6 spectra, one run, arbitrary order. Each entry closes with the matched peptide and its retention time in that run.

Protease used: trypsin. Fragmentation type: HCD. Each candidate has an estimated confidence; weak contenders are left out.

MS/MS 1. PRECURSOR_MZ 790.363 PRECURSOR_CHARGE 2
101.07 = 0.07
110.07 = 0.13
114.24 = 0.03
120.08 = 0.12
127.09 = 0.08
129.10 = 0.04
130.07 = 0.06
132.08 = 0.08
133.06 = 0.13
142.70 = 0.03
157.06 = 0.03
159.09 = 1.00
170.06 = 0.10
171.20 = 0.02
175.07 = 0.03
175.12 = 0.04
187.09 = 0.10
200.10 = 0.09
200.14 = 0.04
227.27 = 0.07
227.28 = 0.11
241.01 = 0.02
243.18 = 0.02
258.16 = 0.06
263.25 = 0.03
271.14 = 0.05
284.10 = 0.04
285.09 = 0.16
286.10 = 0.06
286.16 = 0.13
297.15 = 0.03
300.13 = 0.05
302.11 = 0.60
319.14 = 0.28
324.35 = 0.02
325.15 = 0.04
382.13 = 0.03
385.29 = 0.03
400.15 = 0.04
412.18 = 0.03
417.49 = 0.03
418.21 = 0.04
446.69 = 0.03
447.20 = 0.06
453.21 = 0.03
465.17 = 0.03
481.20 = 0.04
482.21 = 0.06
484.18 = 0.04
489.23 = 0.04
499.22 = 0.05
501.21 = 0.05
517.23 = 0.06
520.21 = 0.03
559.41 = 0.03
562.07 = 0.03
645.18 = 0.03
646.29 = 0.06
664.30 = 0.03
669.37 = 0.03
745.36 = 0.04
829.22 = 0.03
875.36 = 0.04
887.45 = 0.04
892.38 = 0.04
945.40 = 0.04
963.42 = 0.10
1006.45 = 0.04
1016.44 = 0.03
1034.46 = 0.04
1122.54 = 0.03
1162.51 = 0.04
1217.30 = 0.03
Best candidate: SSEGGVFNNAAQVWN
Confidence in the match: very strong
Assignments: y1+ (133.06); y2+ (319.14); y3+ (418.21); b2+ (175.07); b6+ (517.23); b7+ (664.30); b9+ (892.38); b10+ (963.42); b11+ (1034.46); b12+ (1162.51); y2-NH3+ (302.11); b2-H2O+ (157.06); b3-H2O+ (286.10); b5-H2O+ (400.15); b6-H2O+ (499.22); b7-H2O+ (646.29); b9-NH3+ (875.36); b10-H2O+ (945.40); b11-H2O+ (1016.44); a6+ (489.23); internal AQ (200.10); internal VW-CO (258.16); internal AAQ (271.14); internal VW (286.16); internal NNA (300.13); internal FNNA (447.20); imm Q (101.07); imm F (120.08); imm W (159.09)
RT: 51.4 min

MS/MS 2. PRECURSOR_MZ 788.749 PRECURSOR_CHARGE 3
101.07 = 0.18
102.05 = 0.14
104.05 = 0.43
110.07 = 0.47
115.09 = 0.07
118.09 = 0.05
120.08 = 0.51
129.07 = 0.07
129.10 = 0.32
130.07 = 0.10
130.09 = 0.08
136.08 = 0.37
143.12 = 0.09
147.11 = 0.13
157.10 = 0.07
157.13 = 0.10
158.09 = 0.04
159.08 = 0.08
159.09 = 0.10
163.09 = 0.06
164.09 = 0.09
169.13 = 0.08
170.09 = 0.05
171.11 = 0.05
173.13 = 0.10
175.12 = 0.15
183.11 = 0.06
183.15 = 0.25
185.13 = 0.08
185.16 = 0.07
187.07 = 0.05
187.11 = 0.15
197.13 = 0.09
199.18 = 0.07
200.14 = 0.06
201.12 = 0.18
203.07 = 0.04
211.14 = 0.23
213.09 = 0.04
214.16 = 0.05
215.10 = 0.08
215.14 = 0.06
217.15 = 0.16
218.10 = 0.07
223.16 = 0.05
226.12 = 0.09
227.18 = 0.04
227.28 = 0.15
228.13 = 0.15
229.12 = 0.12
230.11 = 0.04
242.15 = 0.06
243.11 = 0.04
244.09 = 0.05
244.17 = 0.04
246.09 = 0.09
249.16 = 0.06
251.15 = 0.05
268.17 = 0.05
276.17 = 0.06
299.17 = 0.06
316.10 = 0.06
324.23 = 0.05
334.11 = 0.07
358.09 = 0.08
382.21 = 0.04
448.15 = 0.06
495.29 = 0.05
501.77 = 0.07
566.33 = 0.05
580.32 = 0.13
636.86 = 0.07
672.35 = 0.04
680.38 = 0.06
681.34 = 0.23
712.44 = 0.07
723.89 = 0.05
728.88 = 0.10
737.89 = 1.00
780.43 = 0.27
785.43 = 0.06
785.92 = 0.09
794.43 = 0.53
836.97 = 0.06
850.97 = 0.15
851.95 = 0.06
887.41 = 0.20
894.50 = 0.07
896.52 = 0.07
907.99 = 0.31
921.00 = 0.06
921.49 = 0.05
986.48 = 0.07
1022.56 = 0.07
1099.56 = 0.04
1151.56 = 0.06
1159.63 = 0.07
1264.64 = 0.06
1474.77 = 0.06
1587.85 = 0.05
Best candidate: LPLGNATQVQHLSDLLNMSDVV
Confidence in the match: very strong
Assignments: y1+ (118.09); y2+ (217.15); b2+ (211.14); b3+ (324.23); b5+ (495.29); b6+ (566.33); b9+ (894.50); b10+ (1022.56); b11+ (1159.63); b11++ (580.32); b12++ (636.86); b14+ (1474.77); b14++ (737.89); b15+ (1587.85); b15++ (794.43); b16++ (850.97); b17++ (907.99); b14-H2O++ (728.88); b15-H2O++ (785.43); b15-NH3++ (785.92); a2+ (183.15); internal GNA (243.11); internal PLG (268.17); internal MSD-H2O (316.10); internal MSD (334.11); internal PLGN (382.21); internal NMSD (448.15); imm Q (101.07); imm M (104.05); imm H (110.07)
RT: 79.3 min

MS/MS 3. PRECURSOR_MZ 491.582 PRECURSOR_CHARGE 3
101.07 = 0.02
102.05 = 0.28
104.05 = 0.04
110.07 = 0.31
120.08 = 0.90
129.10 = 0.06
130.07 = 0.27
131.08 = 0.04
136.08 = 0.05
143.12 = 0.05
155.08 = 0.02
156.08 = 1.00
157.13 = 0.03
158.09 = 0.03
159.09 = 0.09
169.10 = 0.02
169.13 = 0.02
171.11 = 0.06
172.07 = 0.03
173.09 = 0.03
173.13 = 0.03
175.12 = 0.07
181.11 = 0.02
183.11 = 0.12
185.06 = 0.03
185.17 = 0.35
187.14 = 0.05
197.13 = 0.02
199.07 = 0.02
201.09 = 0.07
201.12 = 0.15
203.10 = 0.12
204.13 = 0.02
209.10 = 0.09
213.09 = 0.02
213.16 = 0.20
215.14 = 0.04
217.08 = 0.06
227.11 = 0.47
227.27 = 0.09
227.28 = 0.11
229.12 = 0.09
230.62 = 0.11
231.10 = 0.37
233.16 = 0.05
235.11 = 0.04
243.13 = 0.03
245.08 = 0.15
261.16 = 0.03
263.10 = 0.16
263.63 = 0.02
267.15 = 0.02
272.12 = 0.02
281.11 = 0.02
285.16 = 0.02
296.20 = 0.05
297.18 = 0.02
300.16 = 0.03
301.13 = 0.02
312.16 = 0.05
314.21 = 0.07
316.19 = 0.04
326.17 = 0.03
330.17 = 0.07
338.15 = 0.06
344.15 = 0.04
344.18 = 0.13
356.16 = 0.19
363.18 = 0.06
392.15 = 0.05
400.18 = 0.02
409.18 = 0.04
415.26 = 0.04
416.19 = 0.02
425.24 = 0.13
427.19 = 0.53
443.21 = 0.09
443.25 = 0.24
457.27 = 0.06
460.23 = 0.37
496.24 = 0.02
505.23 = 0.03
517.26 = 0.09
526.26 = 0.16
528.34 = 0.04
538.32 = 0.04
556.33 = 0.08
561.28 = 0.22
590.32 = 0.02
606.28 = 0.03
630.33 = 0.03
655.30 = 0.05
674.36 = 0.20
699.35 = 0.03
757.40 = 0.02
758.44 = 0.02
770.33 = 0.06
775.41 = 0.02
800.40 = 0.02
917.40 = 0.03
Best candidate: IVTEIFDEVAEAH
Confidence in the match: very strong
Assignments: y1+ (156.08); y2+ (227.11); y3+ (356.16); y4+ (427.19); y5+ (526.26); y5++ (263.63); y6+ (655.30); y7+ (770.33); y8+ (917.40); b2+ (213.16); b3+ (314.21); b4+ (443.25); b5+ (556.33); y2-H2O+ (209.10); y3-H2O+ (338.15); y4-H2O+ (409.18); b3-H2O+ (296.20); b4-H2O+ (425.24); b5-H2O+ (538.32); a2+ (185.17); a4+ (415.26); a5+ (528.34); internal VA-CO (143.12); internal VA (171.11); internal AE-CO (173.09); internal VT-CO (173.13); internal VT-H2O (183.11); internal AE (201.09); internal VT (201.12); internal TE-CO (203.10); internal TE-H2O (213.09); internal EI-CO (215.14); internal DE-CO (217.08); internal EV (229.12); internal TE (231.10); internal IF-CO (233.16); internal FD-CO (235.11); internal EI (243.13); internal DE (245.08); internal IF (261.16); internal FD (263.10); internal AEA (272.12); internal EVA (300.16); internal VTE-H2O (312.16); internal TEI-H2O (326.17); internal VTE (330.17); internal DEV (344.15); internal TEI (344.18); internal FDE (392.15); internal EIFD (505.23); imm E (102.05); imm H (110.07); imm F (120.08)
RT: 59.1 min

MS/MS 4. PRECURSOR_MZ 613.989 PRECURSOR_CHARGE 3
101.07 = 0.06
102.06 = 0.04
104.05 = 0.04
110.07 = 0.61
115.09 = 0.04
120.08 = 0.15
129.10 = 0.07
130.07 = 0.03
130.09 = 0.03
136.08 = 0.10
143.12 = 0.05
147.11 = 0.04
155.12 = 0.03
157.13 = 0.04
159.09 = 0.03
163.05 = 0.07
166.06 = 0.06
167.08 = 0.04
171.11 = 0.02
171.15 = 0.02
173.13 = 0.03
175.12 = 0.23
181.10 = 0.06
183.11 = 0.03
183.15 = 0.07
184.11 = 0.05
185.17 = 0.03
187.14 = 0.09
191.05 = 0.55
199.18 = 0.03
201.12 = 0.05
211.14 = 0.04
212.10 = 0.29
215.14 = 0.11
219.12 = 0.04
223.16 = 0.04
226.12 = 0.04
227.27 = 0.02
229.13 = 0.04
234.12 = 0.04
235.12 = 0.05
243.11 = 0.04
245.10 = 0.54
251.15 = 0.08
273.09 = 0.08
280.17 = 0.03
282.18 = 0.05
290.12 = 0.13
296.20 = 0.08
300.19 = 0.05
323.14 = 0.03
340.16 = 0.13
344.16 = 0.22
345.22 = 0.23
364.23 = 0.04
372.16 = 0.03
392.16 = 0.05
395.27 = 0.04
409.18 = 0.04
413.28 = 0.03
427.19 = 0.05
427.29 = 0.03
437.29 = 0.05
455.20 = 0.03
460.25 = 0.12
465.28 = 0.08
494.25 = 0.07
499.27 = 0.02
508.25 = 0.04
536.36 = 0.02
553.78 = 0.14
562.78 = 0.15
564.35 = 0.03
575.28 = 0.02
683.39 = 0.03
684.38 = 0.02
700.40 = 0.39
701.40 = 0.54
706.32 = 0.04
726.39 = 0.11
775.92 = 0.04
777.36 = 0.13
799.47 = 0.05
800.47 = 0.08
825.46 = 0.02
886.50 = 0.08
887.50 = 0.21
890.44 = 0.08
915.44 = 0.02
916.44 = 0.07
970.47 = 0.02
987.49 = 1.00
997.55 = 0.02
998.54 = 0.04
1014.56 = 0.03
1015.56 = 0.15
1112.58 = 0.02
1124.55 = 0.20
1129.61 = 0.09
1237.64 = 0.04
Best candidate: [Carbamyl]-M[Oxidation]VVTLIHPIAMDDGLR
Confidence in the match: strong
Assignments: y1+ (175.12); y3+ (345.22); y4+ (460.25); y5+ (575.28); y6+ (706.32); y7+ (777.36); y8+ (890.44); y9+ (987.49); y9++ (494.25); y10+ (1124.55); y10++ (562.78); y11+ (1237.64); y13++ (726.39); y14++ (775.92); y15++ (825.46); b1+ (191.05); b2+ (290.12); y9-NH3+ (970.47); y10-H2O++ (553.78); b2-CH4SO+ (226.12); a1+ (163.05); internal GL-CO (143.12); internal GL (171.11); internal VT-CO (173.13); internal VT-H2O (183.11); internal PI-CO (183.15); internal TL-CO (187.14); internal VT (201.12); internal PI (211.14); internal TL (215.14); internal IH-CO (223.16); internal HP (235.12); internal IH (251.15); internal PIA (282.18); internal VVT (300.19); internal LIH (364.23); internal VVTL (413.28); internal VTLI (427.29); internal TLIH (465.28); imm M (104.05); imm H (110.07)
RT: 67.4 min

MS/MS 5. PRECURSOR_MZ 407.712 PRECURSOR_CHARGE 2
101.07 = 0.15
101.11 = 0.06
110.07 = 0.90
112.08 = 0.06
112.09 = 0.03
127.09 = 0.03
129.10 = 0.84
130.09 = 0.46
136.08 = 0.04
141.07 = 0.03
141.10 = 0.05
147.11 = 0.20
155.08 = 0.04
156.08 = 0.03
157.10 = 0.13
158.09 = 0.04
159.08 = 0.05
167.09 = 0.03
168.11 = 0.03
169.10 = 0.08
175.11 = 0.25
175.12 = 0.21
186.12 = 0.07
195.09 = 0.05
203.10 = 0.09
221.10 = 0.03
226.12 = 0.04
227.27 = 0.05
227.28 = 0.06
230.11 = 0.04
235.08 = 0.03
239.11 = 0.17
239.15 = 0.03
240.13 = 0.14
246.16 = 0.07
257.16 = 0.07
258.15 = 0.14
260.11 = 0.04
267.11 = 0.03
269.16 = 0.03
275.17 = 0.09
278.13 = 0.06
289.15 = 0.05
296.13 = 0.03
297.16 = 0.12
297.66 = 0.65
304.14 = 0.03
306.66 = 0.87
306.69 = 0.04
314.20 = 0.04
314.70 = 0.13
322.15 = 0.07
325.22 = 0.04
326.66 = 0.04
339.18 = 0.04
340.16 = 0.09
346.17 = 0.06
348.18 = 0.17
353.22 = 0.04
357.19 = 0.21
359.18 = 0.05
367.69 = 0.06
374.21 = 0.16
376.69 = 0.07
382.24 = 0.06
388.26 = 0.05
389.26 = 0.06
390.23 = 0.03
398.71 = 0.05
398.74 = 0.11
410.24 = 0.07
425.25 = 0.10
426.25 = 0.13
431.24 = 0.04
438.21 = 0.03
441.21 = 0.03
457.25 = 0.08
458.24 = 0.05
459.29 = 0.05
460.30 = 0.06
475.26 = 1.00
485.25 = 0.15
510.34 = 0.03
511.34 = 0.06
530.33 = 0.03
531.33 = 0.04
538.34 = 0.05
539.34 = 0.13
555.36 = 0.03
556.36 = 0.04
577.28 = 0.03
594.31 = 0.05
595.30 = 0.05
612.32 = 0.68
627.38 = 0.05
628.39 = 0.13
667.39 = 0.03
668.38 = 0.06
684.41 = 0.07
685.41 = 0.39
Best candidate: TTHTQAR
Confidence in the match: very strong
Assignments: y1+ (175.12); y2+ (246.16); y3+ (374.21); y4+ (475.26); y5+ (612.32); y5++ (306.66); y6++ (357.19); b2+ (203.10); b3+ (340.16); b4+ (441.21); y1-NH3+ (158.09); y4-H2O+ (457.25); y4-NH3+ (458.24); y5-H2O+ (594.31); y5-NH3+ (595.30); y5-H2O++ (297.66); y6-H2O++ (348.18); b3-H2O+ (322.15); a2+ (175.11); p-H2O++ (398.71); internal TH-H2O (221.10); internal TQ (230.11); internal TH (239.11); internal HTQA (438.21); imm Q (101.07); imm H (110.07); imm R-NH3 (112.09)
RT: 0.9 min

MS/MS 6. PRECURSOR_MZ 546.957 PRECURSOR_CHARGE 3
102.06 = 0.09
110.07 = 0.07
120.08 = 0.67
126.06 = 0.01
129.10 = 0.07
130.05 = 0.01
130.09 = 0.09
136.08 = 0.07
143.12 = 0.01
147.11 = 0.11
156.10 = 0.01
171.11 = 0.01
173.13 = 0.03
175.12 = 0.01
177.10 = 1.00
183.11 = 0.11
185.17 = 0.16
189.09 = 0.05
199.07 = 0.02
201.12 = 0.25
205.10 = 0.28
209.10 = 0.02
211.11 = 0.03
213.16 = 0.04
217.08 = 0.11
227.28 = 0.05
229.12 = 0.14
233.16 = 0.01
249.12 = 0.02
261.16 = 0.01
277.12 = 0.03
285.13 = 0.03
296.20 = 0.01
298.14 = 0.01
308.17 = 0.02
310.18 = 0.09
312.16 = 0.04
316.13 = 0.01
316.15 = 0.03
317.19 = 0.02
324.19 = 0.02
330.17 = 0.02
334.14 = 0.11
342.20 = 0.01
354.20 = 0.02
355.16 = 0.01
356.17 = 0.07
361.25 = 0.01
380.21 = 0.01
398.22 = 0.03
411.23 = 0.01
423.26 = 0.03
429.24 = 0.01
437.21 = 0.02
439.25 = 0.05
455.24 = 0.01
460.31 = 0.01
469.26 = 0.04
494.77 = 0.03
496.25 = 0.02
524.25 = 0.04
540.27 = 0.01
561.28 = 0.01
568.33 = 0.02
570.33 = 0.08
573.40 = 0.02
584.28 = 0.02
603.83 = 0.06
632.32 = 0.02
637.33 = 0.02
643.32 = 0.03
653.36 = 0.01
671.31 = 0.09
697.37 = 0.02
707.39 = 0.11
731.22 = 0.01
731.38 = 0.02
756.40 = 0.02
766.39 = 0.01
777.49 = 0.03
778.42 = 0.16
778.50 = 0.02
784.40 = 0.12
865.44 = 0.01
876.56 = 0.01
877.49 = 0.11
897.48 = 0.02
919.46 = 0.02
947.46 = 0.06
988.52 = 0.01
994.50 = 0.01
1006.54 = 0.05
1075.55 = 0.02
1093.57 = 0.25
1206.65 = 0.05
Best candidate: GFEVISEVAHFLYK
Confidence in the match: very strong
Assignments: y1+ (147.11); y2+ (310.18); y3+ (423.26); y4+ (570.33); y5+ (707.39); y5++ (354.20); y6+ (778.42); y7+ (877.49); y7++ (439.25); y8+ (1006.54); y9+ (1093.57); y10+ (1206.65); y10++ (603.83); y11++ (653.36); b2+ (205.10); b3+ (334.14); y1-H2O+ (129.10); y1-NH3+ (130.09); y8-H2O+ (988.52); y8-H2O++ (494.77); y9-H2O+ (1075.55); b3-H2O+ (316.13); a2+ (177.10); internal VA-CO (143.12); internal VA (171.11); internal IS-CO (173.13); internal IS-H2O (183.11); internal VI-CO (185.17); internal SE-CO (189.09); internal SE-H2O (199.07); internal IS (201.12); internal AH (209.10); internal EV-H2O (211.11); internal VI (213.16); internal SE (217.08); internal EV (229.12); internal FL-CO (233.16); internal FE-CO (249.12); internal FL (261.16); internal FE (277.12); internal HF (285.13); internal SEV-H2O (298.14); internal VAH (308.17); internal ISE-H2O (312.16); internal SEV (316.15); internal EVI-H2O (324.19); internal ISE (330.17); internal EVI (342.20); internal AHF (356.17); internal HFL (398.22); internal EVIS (429.24); internal EVAH (437.21); internal VAHF (455.24); internal AHFL (469.26); internal HFLY (561.28); imm E (102.06); imm H (110.07); imm F (120.08); imm Y (136.08)
RT: 75.4 min